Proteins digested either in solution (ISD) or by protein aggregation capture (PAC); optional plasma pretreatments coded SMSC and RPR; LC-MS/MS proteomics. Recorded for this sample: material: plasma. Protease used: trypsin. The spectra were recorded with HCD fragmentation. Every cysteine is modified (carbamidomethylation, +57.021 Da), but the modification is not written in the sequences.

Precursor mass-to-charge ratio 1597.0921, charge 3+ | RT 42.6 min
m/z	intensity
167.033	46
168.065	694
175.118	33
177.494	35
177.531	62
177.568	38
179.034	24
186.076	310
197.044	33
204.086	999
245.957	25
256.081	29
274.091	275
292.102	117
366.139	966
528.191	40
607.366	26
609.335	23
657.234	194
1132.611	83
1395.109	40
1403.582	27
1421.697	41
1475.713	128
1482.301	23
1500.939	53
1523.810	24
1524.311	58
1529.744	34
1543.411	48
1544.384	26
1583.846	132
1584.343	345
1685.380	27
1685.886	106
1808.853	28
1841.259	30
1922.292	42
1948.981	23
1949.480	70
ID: none found
Observed mass: 4788.254 Da